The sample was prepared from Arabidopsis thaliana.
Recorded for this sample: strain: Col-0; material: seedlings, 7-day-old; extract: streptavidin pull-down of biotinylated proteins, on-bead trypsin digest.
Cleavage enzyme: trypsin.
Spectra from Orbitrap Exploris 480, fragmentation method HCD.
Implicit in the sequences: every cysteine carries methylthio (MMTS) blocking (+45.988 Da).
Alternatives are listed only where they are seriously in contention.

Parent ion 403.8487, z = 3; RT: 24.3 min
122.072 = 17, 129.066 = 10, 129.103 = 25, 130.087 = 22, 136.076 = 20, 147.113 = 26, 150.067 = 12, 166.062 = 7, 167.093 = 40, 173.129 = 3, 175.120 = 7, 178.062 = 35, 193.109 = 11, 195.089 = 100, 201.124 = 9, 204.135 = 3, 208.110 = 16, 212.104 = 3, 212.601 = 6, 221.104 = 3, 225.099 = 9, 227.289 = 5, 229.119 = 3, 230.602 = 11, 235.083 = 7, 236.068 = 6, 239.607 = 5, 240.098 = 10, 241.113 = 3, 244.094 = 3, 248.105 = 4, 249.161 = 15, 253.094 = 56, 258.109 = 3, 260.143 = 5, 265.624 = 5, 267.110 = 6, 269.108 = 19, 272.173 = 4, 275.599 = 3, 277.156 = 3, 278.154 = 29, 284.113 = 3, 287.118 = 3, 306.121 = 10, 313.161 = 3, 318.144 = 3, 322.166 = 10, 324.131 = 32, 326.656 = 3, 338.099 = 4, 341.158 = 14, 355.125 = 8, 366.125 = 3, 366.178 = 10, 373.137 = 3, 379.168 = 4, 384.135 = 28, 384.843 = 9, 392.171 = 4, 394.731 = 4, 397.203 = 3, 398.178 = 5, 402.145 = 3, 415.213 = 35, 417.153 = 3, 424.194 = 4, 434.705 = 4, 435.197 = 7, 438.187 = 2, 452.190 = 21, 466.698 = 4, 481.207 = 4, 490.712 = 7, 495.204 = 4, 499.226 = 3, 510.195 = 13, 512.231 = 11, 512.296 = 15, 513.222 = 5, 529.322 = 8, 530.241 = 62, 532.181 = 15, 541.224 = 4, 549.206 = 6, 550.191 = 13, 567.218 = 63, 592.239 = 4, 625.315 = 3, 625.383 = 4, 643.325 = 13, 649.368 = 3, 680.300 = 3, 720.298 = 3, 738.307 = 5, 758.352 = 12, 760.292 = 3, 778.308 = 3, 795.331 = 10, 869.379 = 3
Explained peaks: [(147.113, "y1"), (278.154, "y2"), (415.213, "y3"), (208.110, "y3²⁺"), (530.241, "y4"), (265.624, "y4²⁺"), (643.325, "y5"), (322.166, "y5²⁺"), (758.352, "y6"), (384.843, "y9³⁺"), (195.089, "b2"), (324.131, "b3"), (452.190, "b4"), (567.218, "b5"), (284.113, "b5²⁺"), (680.300, "b6"), (795.331, "b7"), (466.698, "b8²⁺"), (129.103, "y1-H2O"), (130.087, "y1-NH3"), (260.143, "y2-H2O"), (397.203, "y3-H2O"), (512.231, "y4-H2O"), (625.315, "y5-H2O"), (313.161, "y5-H2O²⁺"), (869.379, "y7-NH3"), (434.705, "y7-H2O²⁺"), (435.197, "y7-NH3²⁺"), (499.226, "y8-H2O²⁺"), (306.121, "b3-H2O"), (549.206, "b5-H2O"), (550.191, "b5-NH3"), (275.599, "b5-NH3²⁺"), (778.308, "b7-NH3"), (167.093, "a2"), (424.194, "a4"), (398.178, "precursor-NH3³⁺"), (201.124, "int DI-CO"), (225.099, "int DH-CO"), (229.119, "int DI"), (240.098, "int EQ-H2O"), (241.113, "int HM-CO"), (244.094, "int QD"), (253.094, "int DH"), (258.109, "int EQ"), (267.110, "int HE"), (269.108, "int HM"), (355.125, "int EQD-H2O"), (366.178, "int IDH"), (373.137, "int EQD"), (384.135, "int DHM"), (481.207, "int DIDH"), (510.195, "int HEQD")]
Ranking: {"GHEQDIDHMK": "very strong"}
PTMs: none
Formula: C49H76N16O18S
Error: -0.1 ppm
Matched intensity: 72%
Backbone bonds with an ion: 9 of 9
Neutral mass: 1208.524 Da
Specificity: one end was not made by the enzyme
Order not fixed by the main ion series: none